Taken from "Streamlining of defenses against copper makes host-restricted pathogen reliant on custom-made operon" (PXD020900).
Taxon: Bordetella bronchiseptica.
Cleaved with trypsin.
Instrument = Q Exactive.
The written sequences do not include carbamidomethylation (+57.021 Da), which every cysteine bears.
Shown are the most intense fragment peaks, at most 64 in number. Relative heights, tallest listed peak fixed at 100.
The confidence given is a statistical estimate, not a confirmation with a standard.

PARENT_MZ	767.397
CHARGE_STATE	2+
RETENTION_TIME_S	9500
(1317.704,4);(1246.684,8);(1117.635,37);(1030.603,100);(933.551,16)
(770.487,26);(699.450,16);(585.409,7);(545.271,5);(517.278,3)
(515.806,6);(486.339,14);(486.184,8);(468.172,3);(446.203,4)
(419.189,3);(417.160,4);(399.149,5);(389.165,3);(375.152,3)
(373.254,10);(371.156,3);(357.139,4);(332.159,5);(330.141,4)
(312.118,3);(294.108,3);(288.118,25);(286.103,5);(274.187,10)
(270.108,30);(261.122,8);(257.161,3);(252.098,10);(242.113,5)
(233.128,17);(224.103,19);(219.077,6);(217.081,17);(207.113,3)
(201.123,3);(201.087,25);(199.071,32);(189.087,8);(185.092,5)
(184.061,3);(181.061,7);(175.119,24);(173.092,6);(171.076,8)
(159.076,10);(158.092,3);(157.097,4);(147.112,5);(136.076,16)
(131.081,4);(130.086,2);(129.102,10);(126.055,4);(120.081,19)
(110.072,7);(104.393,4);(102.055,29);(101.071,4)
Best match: ESAESPYANVLVVR [0.99]
PTMs: none | Chemical formula: C67H108N18O23 | Calculated monoisotopic mass: 1532.7835 Da | Intensity explained: 79% | Bonds covered: 12 of 13 | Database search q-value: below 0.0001 | Protein's organism: Bordetella bronchiseptica | Measured neutral mass: 1532.779 Da
Fragment assignments: 175.119 = y1, 274.187 = y2, 373.254 = y3, 486.339 = y4, 585.409 = y5, 699.450 = y6, 770.487 = y7, 933.551 = y8, 1030.603 = y9, 515.806 = y9^2, 1117.635 = y10, 1246.684 = y11, 1317.704 = y12, 217.081 = b2, 288.118 = b3, 417.160 = b4, 158.092 = y1-NH3, 257.161 = y2-NH3, 199.071 = b2-H2O, 270.108 = b3-H2O, 399.149 = b4-H2O, 486.184 = b5-H2O, 102.055 = a1, 189.087 = a2, 389.165 = a4, 131.081 = internal SA-CO, 157.097 = internal SP-CO, 159.076 = internal SA, 173.092 = internal AE-CO, 185.092 = internal SP, 201.087 = internal AE, 233.128 = internal PY-CO, 261.122 = internal PY, 332.159 = internal PYA, 375.152 = internal SAES, 419.189 = internal SPYA, 446.203 = internal PYAN, 545.271 = internal PYANV, 136.076 = immonium Y